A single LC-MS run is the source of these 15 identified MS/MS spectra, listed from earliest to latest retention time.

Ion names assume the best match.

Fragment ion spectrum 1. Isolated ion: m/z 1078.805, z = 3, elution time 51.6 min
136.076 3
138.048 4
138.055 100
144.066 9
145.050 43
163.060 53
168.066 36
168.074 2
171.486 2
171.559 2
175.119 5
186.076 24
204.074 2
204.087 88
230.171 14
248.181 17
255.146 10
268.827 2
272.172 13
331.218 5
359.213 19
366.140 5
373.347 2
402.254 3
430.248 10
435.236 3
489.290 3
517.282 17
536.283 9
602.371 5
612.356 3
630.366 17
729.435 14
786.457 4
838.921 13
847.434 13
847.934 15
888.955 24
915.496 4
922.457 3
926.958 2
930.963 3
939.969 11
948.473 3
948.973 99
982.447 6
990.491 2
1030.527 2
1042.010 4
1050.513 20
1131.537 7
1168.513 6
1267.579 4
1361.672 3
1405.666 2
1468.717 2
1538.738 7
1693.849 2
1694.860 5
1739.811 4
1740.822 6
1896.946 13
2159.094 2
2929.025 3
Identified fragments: y1 at 175.119; y2 at 272.172; y3 at 435.236; y4 at 536.283; b1 at 359.213; b2 at 430.248; b3 at 517.282; b4 at 630.366; b5 at 729.435; b6 at 786.457; b7 at 915.496; y2-NH3 at 255.146; b4-H2O at 612.356; b11-NH3 at 1405.666; a1 at 331.218; a2 at 402.254; a3 at 489.290; a4 at 602.371; oxonium HexNAc fragment at 138.055; oxonium HexNAc fragment at 144.066; oxonium HexNAc-2H2O at 168.066; oxonium HexNAc-H2O at 186.076; oxonium HexNAc at 204.087; oxonium HexHexNAc at 366.140; Y0^2+ at 847.434; Y1^2+ at 948.973; Y2^2+ at 1050.513; Y3^2+ at 1131.537; Y0 at 1693.849; Y1 at 1896.946; immonium Y at 136.076; intact tag at 230.171; Y0^2+ 13C at 847.934
Best match: (tmt)-EASIVGEN(HexNAc2Hex7)ETYPR [0.90]
Protein match: Protein sel-1 homolog 1 (SEL1L, Q9UBV2)
Taxon: Homo sapiens

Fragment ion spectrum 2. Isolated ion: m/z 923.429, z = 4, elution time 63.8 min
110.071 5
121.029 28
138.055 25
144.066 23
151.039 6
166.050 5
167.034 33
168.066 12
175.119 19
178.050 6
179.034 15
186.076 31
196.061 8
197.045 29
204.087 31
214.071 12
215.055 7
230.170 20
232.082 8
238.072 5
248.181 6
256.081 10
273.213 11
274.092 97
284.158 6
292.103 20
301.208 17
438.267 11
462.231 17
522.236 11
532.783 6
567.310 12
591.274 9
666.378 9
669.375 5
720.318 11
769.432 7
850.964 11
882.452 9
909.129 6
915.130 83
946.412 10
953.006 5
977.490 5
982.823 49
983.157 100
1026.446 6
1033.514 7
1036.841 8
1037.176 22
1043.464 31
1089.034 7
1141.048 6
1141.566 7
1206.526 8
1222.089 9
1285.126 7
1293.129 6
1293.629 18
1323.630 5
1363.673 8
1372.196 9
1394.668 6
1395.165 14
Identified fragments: y1 at 175.119; y4 at 462.231; y5 at 591.274; y6 at 720.318; y8 at 946.412; y9 at 1043.464; y9^2+ at 522.236; y10 at 1206.526; y19^2+ at 1089.034; y21^2+ at 1222.089; b1 at 301.208; b2 at 438.267; b3 at 567.310; b3^2+ at 284.158; b4 at 666.378; b6 at 882.452; b10^2+ at 669.375; b12^2+ at 769.432; b13^2+ at 850.964; b21^2+ at 1285.126; y9-NH3 at 1026.446; b8-H2O^2+ at 532.783; a1 at 273.213; oxonium HexNAc fragment at 138.055; oxonium HexNAc fragment at 144.066; oxonium HexNAc-2H2O at 168.066; oxonium HexNAc-H2O at 186.076; oxonium HexNAc at 204.087; oxonium NeuAc-H2O at 274.092; oxonium NeuAc at 292.103; Y0^3+ at 915.130; Y1^3+ at 982.823; Y0^2+ at 1372.196; immonium H at 110.071; intact tag at 230.170; Y1^3+ 13C at 983.157
Best match: (tmt)-AHEVSEISVRTVYPPEEETGER plus O-linked sugar of composition HexNAc1Hex1NeuAc2 (+947.323 Da), site not determined [0.90]

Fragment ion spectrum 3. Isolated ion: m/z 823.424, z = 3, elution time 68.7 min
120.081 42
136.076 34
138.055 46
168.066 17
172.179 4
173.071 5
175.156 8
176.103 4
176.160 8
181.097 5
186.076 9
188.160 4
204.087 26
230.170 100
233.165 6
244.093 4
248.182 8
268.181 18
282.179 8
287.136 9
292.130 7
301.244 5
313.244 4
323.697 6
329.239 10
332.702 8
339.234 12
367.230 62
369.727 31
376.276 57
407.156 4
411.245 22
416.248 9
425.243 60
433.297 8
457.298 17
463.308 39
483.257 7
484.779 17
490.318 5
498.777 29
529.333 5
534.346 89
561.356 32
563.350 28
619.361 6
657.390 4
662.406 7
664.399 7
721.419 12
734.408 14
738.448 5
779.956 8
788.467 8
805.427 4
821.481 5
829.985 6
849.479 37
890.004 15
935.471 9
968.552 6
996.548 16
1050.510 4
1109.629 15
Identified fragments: y1 at 376.276; y2 at 433.297; y3 at 561.356; y4 at 662.406; b1 at 329.239; b2 at 457.298; a1 at 301.244; oxonium HexNAc fragment at 138.055; oxonium HexNAc-2H2O at 168.066; oxonium HexNAc-H2O at 186.076; oxonium HexNAc at 204.087; Y0^2+ at 788.467; Y1^2+ at 890.004; internal TQG at 287.136; immonium F at 120.081; intact tag at 230.170
Best match: (tmt)-VQPFN(HexNAc2Hex3)VTQGK(tmt) [0.90]
Protein match: Lysosome-associated membrane glycoprotein 2 (LAMP2, P13473)
Taxon: Homo sapiens

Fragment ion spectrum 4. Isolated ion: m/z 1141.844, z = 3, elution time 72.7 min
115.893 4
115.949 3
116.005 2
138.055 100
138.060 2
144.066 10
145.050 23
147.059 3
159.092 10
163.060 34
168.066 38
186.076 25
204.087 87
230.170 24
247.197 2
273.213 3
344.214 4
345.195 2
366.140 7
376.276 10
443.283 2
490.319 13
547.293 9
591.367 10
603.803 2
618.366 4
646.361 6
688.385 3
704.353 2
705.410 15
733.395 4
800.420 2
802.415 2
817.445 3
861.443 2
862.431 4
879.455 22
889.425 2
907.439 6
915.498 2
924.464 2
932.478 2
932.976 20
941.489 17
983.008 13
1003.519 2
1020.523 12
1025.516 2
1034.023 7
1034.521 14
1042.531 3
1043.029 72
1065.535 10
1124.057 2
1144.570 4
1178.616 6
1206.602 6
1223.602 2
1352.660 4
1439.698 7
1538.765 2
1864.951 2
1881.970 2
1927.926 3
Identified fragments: y1 at 376.276; y2 at 490.319; y3 at 591.367; y4 at 705.410; y5 at 879.455; y6 at 1065.535; y7 at 1178.616; y8 at 1352.660; y9 at 1439.698; y10 at 1538.765; b1 at 344.214; b2 at 443.283; b4 at 704.353; b5 at 817.445; b6 at 1003.519; y4-NH3 at 688.385; y5-H2O at 861.443; y5-NH3 at 862.431; b5-NH3 at 800.420; oxonium HexNAc fragment at 138.055; oxonium HexNAc fragment at 144.066; oxonium HexNAc-2H2O at 168.066; oxonium HexNAc-H2O at 186.076; oxonium HexNAc at 204.087; oxonium HexHexNAc at 366.140; Y0^2+ at 941.489; Y1^2+ at 1043.029; Y2^2+ at 1144.570; Y0 at 1881.970; immonium W at 159.092; intact tag at 230.170
Best match: [+229.1629]-N[+1540.5285]VSC[+71.0371]LWC[+71.0371]NTNK[+229.1629] via the M+1 peak [0.90]
Protein match: Pituitary tumor-transforming gene 1 protein-interacting protein (PTTG1IP, P53801)
Taxon: Homo sapiens

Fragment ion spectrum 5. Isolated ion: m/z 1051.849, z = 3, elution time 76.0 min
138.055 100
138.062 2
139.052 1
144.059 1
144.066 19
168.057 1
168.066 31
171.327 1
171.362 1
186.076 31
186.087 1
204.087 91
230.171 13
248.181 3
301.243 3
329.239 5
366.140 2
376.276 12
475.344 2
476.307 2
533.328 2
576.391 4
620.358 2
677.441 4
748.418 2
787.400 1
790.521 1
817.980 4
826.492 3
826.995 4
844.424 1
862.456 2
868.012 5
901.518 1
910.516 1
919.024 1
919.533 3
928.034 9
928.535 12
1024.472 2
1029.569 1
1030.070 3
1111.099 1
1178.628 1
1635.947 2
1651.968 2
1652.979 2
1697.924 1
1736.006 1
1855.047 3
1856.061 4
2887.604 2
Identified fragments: y1 at 376.276; y2 at 475.344; y3 at 576.391; y4 at 677.441; y5 at 790.521; b1 at 329.239; b2 at 476.307; b3 at 533.328; b4 at 620.358; b5 at 748.418; b6 at 862.456; a1 at 301.243; oxonium HexNAc fragment at 138.055; oxonium HexNAc fragment at 144.066; oxonium HexNAc-2H2O at 168.066; oxonium HexNAc-H2O at 186.076; oxonium HexNAc at 204.087; oxonium HexHexNAc at 366.140; Y0^2+ at 826.492; Y1^2+ at 928.034; Y2^2+ at 1029.569; Y0 at 1651.968; Y1 at 1855.047; intact tag at 230.171; Y0^2+ 13C at 826.995; Y1^2+ 13C at 928.535; Y2^2+ 13C at 1030.070; Y0 13C at 1652.979; Y1 13C at 1856.061
Best match: (tmt)-VFGSQN(HexNAc5Hex3)LTTVK(tmt) [0.90]
Protein match: Hypoxia up-regulated protein 1 (HYOU1, Q9Y4L1)
Taxon: Homo sapiens

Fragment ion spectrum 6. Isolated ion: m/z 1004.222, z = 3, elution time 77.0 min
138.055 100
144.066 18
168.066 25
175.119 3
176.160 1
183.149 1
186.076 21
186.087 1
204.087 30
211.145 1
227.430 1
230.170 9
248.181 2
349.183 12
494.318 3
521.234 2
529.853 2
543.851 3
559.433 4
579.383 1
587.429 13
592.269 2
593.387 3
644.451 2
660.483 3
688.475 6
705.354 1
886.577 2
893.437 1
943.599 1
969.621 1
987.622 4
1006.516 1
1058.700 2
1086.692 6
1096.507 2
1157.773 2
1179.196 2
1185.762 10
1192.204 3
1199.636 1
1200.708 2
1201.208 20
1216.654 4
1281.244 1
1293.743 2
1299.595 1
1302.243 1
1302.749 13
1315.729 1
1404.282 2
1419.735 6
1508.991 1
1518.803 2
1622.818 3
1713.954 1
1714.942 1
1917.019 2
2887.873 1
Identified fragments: y1 at 175.119; y3 at 349.183; y5 at 521.234; y6 at 592.269; y7 at 705.354; y9 at 893.437; y10 at 1006.516; y12 at 1216.654; y13 at 1315.729; y17 at 1713.954; b1 at 587.429; b2 at 688.475; b4 at 886.577; b5 at 987.622; b5^2+ at 494.318; b6 at 1086.692; b6^2+ at 543.851; b7 at 1185.762; b7^2+ at 593.387; b10 at 1508.991; b15^2+ at 969.621; y12-NH3 at 1199.636; a1 at 559.433; a2 at 660.483; a6 at 1058.700; a7 at 1157.773; oxonium HexNAc fragment at 138.055; oxonium HexNAc fragment at 144.066; oxonium HexNAc-2H2O at 168.066; oxonium HexNAc-H2O at 186.076; oxonium HexNAc at 204.087; Y0^2+ at 1201.208; Y1^2+ at 1302.749; internal PL-CO at 183.149; internal PL at 211.145; intact tag at 230.170
Best match: (tmt)-K(tmt)TPTTVVPLISTIAGDSSR with O-linked sugar of composition HexNAc3 (+609.238 Da); the site is not settled [0.90]

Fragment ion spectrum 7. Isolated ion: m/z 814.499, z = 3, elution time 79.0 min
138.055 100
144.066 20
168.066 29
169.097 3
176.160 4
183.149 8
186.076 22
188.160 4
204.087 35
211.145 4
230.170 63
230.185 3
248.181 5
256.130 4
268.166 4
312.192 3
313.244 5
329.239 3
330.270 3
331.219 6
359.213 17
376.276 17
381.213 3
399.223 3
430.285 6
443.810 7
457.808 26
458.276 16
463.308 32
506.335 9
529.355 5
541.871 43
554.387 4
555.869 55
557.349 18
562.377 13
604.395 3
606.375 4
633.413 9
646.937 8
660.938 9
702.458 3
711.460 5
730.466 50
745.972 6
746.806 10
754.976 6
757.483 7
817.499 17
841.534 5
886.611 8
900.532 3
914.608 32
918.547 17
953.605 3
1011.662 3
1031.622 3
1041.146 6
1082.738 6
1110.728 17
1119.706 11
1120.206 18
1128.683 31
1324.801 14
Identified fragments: y1 at 376.276; y2 at 463.308; y3 at 562.377; y4 at 633.413; y5 at 730.466; y6 at 817.499; y7 at 918.547; y8 at 1031.622; y9 at 1128.683; y11 at 1324.801; y12^2+ at 841.534; b1 at 359.213; b3 at 557.349; b4 at 914.608; b4^2+ at 457.808; b5 at 1011.662; b5^2+ at 506.335; b6 at 1110.728; b6^2+ at 555.869; b7^2+ at 604.395; b8^2+ at 660.938; b9^2+ at 711.460; b10^2+ at 754.976; y7-H2O at 900.532; b9-H2O^2+ at 702.458; b10-H2O^2+ at 745.972; a1 at 331.219; a2 at 430.285; a3 at 529.355; a4 at 886.611; a6 at 1082.738; oxonium HexNAc fragment at 138.055; oxonium HexNAc fragment at 144.066; oxonium HexNAc-2H2O at 168.066; oxonium HexNAc-H2O at 186.076; oxonium HexNAc at 204.087; Y0^3+ at 746.806; Y0^2+ at 1119.706; internal PA at 169.097; internal PI-CO at 183.149; internal PI at 211.145; internal SPA at 256.130; internal PAV at 268.166; internal PIT at 312.192; internal PITS at 399.223; internal VK(tmt)P at 554.387; intact tag at 230.170; Y0^2+ 13C at 1120.206
Best match: (tmt)-EVVK(tmt)PVPITSPAVSK(tmt) plus O-linked sugar of composition HexNAc1 (+203.079 Da), site not determined [0.90]

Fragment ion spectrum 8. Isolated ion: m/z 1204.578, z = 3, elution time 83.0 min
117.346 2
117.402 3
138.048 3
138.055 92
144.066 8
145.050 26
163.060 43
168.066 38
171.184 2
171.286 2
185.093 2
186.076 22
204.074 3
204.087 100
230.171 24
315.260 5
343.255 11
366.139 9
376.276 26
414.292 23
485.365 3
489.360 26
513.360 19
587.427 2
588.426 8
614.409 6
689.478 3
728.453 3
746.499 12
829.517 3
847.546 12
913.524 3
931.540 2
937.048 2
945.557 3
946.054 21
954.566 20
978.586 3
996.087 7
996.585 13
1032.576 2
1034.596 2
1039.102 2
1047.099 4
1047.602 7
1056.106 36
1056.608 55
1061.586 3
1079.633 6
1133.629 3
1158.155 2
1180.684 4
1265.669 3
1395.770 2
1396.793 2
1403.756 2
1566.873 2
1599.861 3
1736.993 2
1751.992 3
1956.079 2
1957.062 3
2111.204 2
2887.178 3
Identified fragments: y1 at 376.276; y2 at 489.360; y3 at 588.426; y4 at 689.478; y5 at 746.499; y6 at 847.546; y7 at 978.586; y8 at 1079.633; y9 at 1180.684; y11 at 1395.770; b1 at 343.255; b2 at 414.292; b3 at 513.360; b4 at 614.409; b5 at 728.453; b8 at 1061.586; b7-NH3 at 913.524; a1 at 315.260; a3 at 485.365; oxonium HexNAc fragment at 138.055; oxonium HexNAc fragment at 144.066; oxonium HexNAc-2H2O at 168.066; oxonium HexNAc-H2O at 186.076; oxonium HexNAc at 204.087; oxonium HexHexNAc at 366.139; Y0^2+ at 954.566; Y1^2+ at 1056.106; Y1 at 2111.204; intact tag at 230.171; Y1^2+ 13C at 1056.608
Best match: (tmt)-LAVTN(HexNAc2Hex8)TTMTGTVLK(tmt) via the M+1 peak [0.90]
Protein match: Stromal interaction molecule 1 (STIM1, Q13586)
Taxon: Homo sapiens

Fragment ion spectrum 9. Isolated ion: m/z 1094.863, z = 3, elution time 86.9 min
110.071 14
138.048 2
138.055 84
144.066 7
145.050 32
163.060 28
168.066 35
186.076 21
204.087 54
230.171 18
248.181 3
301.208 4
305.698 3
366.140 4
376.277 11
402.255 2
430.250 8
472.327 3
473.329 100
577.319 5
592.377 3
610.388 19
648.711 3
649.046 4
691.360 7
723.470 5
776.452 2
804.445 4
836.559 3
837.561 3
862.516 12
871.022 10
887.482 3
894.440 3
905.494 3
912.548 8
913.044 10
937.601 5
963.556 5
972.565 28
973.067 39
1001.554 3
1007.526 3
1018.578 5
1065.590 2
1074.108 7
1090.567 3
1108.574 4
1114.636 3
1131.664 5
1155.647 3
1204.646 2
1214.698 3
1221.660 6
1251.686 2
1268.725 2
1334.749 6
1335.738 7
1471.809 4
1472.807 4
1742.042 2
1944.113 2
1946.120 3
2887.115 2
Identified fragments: y1 at 376.277; y2 at 473.329; y3 at 610.388; y3^2+ at 305.698; y4 at 723.470; y5 at 836.559; y6 at 937.601; b1 at 301.208; b2 at 430.250; b3 at 577.319; b4 at 691.360; b5 at 804.445; b6 at 905.494; b7 at 1018.578; b8 at 1131.664; b9 at 1268.725; y3-H2O at 592.377; b6-H2O at 887.482; b7-NH3 at 1001.554; b8-NH3 at 1114.636; b9-NH3 at 1251.686; a2 at 402.255; a5 at 776.452; oxonium HexNAc fragment at 138.055; oxonium HexNAc fragment at 144.066; oxonium HexNAc-2H2O at 168.066; oxonium HexNAc-H2O at 186.076; oxonium HexNAc at 204.087; oxonium HexHexNAc at 366.140; Y1^3+ at 648.711; Y0^2+ at 871.022; Y1^2+ at 972.565; Y2^2+ at 1074.108; Y1 at 1944.113; immonium H at 110.071; intact tag at 230.171; Y1^3+ 13C at 649.046; y5 13C at 837.561; Y1^2+ 13C at 973.067
Best match: (tmt)-AEFN(HexNAc2Hex7)ITLIHPK(tmt) via the M+1 peak [0.90]
Protein match: Aminopeptidase N (ANPEP, P15144)
Taxon: Homo sapiens

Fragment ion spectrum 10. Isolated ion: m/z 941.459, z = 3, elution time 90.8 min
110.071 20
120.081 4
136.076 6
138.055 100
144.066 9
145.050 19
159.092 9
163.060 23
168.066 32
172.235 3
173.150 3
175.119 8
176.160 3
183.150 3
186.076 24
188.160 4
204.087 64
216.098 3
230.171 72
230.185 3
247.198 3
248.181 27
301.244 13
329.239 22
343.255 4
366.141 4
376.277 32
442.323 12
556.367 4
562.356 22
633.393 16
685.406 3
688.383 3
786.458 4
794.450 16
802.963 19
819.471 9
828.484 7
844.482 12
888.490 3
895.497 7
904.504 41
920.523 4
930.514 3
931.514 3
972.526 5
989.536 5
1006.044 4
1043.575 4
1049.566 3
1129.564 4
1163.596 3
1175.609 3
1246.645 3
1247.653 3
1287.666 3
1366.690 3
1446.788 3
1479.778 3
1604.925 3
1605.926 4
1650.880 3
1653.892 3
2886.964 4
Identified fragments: y1 at 376.277; y2 at 562.356; y3 at 633.393; y4 at 819.471; y5 at 920.523; y6 at 1049.566; b1 at 329.239; b2 at 442.323; b3 at 556.367; b4 at 685.406; b5 at 786.458; b7 at 1043.575; a1 at 301.244; oxonium HexNAc fragment at 138.055; oxonium HexNAc fragment at 144.066; oxonium HexNAc-2H2O at 168.066; oxonium HexNAc-H2O at 186.076; oxonium HexNAc at 204.087; oxonium HexHexNAc at 366.141; Y0^2+ at 802.963; Y1^2+ at 904.504; Y2^2+ at 1006.044; Y0 at 1604.925; immonium W at 159.092; intact tag at 230.171; Y0 13C at 1605.926
Best match: (tmt)-VIN(HexNAc2Hex5)ETWAWK(tmt) via the M+1 peak [0.90]
Protein match: Hypoxia up-regulated protein 1 (HYOU1, Q9Y4L1)
Taxon: Homo sapiens

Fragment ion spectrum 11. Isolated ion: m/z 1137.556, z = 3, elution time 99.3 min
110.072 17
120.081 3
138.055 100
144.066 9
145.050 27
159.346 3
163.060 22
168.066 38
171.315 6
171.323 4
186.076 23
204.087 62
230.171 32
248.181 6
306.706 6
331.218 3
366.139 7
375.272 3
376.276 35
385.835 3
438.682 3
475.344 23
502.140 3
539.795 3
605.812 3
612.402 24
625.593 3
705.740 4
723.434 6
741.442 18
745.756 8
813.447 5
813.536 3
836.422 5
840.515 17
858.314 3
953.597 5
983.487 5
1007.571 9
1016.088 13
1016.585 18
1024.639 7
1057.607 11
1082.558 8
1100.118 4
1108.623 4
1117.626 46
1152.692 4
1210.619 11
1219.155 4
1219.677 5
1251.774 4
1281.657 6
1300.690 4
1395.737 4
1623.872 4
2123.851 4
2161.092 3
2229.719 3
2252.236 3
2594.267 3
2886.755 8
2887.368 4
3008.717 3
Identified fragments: y1 at 376.276; y2 at 475.344; y3 at 612.402; y3^2+ at 306.706; y4 at 741.442; y5 at 840.515; y6 at 953.597; y7 at 1024.639; y8 at 1152.692; y9 at 1251.774; b1 at 331.218; y4-H2O at 723.434; oxonium HexNAc fragment at 138.055; oxonium HexNAc fragment at 144.066; oxonium HexNAc-2H2O at 168.066; oxonium HexNAc-H2O at 186.076; oxonium HexNAc at 204.087; oxonium HexHexNAc at 366.139; Y0^2+ at 1016.088; Y1^2+ at 1117.626; Y2^2+ at 1219.155; immonium H at 110.072; immonium F at 120.081; intact tag at 230.171; Y0^2+ 13C at 1016.585
Best match: (tmt)-TN(HexNAc2Hex6)STFVQALVEHVK(tmt) via the M+1 peak [0.90]
Protein match: Prosaposin (PSAP, P07602)
Taxon: Homo sapiens

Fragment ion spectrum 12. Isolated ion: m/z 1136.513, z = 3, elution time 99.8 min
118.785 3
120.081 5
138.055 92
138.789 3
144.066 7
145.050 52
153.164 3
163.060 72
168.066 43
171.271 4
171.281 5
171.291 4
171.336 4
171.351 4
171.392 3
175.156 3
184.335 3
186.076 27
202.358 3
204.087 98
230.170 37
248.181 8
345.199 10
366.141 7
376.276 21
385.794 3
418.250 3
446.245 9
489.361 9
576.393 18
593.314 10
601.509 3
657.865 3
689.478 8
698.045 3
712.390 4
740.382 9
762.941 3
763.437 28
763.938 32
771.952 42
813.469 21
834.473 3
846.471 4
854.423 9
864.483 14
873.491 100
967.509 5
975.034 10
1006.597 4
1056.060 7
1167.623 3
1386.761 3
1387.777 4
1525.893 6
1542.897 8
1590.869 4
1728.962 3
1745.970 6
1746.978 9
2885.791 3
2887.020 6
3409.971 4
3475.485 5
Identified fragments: y1 at 376.276; y2 at 489.361; y3 at 576.393; y4 at 689.478; b1 at 345.199; b2 at 446.245; b3 at 593.314; b4 at 740.382; b5 at 854.423; b6 at 967.509; b8 at 1167.623; a2 at 418.250; a4 at 712.390; oxonium HexNAc fragment at 138.055; oxonium HexNAc fragment at 144.066; oxonium HexNAc-2H2O at 168.066; oxonium HexNAc-H2O at 186.076; oxonium HexNAc at 204.087; oxonium HexHexNAc at 366.141; Y0^2+ at 771.952; Y1^2+ at 873.491; Y2^2+ at 975.034; Y3^2+ at 1056.060; Y0 at 1542.897; Y1 at 1745.970; immonium F at 120.081; intact tag at 230.170; Y1 13C at 1746.978
Best match: (tmt)-DTFFN(HexNAc2Hex9)LSLK(tmt) [0.90]
Protein match: N-acetyllactosaminide beta-1,3-N-acetylglucosaminyltransferase 2 (B3GNT2, Q9NY97)
Taxon: Homo sapiens

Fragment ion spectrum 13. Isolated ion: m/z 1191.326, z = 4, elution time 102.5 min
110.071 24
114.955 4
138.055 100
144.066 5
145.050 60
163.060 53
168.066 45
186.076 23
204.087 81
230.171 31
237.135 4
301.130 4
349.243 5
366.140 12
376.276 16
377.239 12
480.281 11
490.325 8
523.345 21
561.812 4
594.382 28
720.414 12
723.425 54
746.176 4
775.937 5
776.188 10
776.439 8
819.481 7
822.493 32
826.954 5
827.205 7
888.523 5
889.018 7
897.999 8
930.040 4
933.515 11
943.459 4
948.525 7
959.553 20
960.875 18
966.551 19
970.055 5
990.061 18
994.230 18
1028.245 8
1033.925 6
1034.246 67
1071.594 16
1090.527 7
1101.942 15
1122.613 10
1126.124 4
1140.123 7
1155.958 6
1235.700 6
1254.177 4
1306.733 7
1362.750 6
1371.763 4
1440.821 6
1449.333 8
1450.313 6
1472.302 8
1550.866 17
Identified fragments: y1 at 376.276; y2 at 523.345; y3 at 594.382; y4 at 723.425; y5 at 822.493; y6 at 959.553; y6^2+ at 480.281; y7 at 1122.613; y7^2+ at 561.812; y8 at 1235.700; y9 at 1306.733; b1 at 377.239; b2 at 490.325; b4 at 720.414; b5 at 819.481; b6 at 948.525; b12^2+ at 888.523; b13^2+ at 970.055; a1 at 349.243; oxonium HexNAc fragment at 138.055; oxonium HexNAc fragment at 144.066; oxonium HexNAc-2H2O at 168.066; oxonium HexNAc-H2O at 186.076; oxonium HexNAc at 204.087; oxonium HexHexNAc at 366.140; Y1^4+ at 775.937; Y1^3+ at 1034.246; Y2^3+ at 1101.942; Y3^3+ at 1155.958; Y0^2+ at 1449.333; Y1^2+ at 1550.866; internal HV at 237.135; internal YH at 301.130; immonium H at 110.071; intact tag at 230.171; Y1^4+ 13C at 776.188; Y1^4+ 13C2 at 776.439; b12^2+ 13C at 889.018
Best match: (tmt)-FLTEVEK(tmt)N(HexNAc2Hex9)ATALYHVEAFK(tmt) [0.90]
Protein match: Multiple inositol polyphosphate phosphatase 1 (MINPP1, Q9UNW1)
Taxon: Homo sapiens

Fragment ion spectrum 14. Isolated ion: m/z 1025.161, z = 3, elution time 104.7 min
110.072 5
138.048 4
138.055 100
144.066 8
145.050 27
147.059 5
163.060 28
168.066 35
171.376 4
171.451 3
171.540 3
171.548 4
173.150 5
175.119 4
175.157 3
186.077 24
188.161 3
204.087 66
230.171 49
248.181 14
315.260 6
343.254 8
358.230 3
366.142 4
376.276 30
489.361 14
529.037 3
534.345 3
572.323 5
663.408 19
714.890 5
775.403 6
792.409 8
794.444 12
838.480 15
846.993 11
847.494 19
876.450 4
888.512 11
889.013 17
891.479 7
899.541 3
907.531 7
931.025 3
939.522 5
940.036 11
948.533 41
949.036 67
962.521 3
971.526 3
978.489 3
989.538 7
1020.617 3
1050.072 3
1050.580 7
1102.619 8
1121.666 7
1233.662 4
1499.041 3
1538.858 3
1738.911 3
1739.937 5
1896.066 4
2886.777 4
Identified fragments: y1 at 376.276; y2 at 489.361; y3 at 663.408; y4 at 794.444; y5 at 907.531; y6 at 1020.617; y7 at 1121.666; b1 at 343.254; b3 at 572.323; b6 at 899.541; a1 at 315.260; oxonium HexNAc fragment at 138.055; oxonium HexNAc fragment at 144.066; oxonium HexNAc-2H2O at 168.066; oxonium HexNAc-H2O at 186.077; oxonium HexNAc at 204.087; oxonium HexHexNAc at 366.142; Y0^2+ at 846.993; Y1^2+ at 948.533; Y2^2+ at 1050.072; Y1 at 1896.066; intact tag at 230.171; Y0^2+ 13C at 847.494; Y1^2+ 13C at 949.036; Y2^2+ 13C at 1050.580
Best match: [+229.1629]-LN[+1378.4757]DTLLMC[+71.0371]LK[+229.1629] via the M+2 peak [0.90]
Protein match: Leptin receptor (LEPR, P48357)
Taxon: Homo sapiens

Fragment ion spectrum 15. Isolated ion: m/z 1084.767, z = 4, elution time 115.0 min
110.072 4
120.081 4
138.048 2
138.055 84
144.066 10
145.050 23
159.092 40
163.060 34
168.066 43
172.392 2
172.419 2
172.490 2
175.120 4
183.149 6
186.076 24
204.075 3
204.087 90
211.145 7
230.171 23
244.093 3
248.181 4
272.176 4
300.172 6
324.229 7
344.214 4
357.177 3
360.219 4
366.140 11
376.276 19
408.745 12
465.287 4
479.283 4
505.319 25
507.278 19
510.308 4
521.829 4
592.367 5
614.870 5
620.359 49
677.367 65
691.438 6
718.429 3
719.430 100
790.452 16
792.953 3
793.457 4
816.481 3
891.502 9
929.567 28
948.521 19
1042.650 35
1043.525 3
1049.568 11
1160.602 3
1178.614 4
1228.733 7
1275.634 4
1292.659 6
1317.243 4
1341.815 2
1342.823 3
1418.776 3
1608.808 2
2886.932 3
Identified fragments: y1 at 376.276; y2 at 505.319; y4 at 677.367; y5 at 790.452; y6 at 891.502; y7 at 948.521; y8 at 1049.568; y9 at 1178.614; y10 at 1292.659; b1 at 344.214; b2 at 507.278; b3 at 620.359; b4 at 719.430; b5 at 816.481; b6 at 929.567; b7 at 1042.650; b8 at 1228.733; b9 at 1341.815; y9-H2O at 1160.602; y10-NH3 at 1275.634; a2 at 479.283; a3 at 592.367; a4 at 691.438; oxonium HexNAc fragment at 138.055; oxonium HexNAc fragment at 144.066; oxonium HexNAc-2H2O at 168.066; oxonium HexNAc-H2O at 186.076; oxonium HexNAc at 204.087; oxonium HexHexNAc at 366.140; Y0^2+ at 1317.243; Y1^2+ at 1418.776; internal PI-CO at 183.149; internal PI at 211.145; internal NE at 244.093; internal LW-CO at 272.176; internal LW at 300.172; internal PIL at 324.229; internal LNE at 357.177; internal PILW at 510.308; immonium W at 159.092; intact tag at 230.171; b9 13C at 1342.823
Best match: (tmt)-NYIVPILWLN(HexNAc2Hex8)ETGTIGDEK(tmt) [0.90]
Protein match: Platelet glycoprotein 4 (CD36, P16671)
Taxon: Homo sapiens

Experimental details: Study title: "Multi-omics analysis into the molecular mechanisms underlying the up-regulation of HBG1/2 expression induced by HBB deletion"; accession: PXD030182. This one is from Homo sapiens. The sample: strain: HUDEP2; material: cells; mixed conditions: wild type and HBB knockout. The protease used was trypsin. Fragmentation by HCD; spectra measured on LTQ Orbitrap.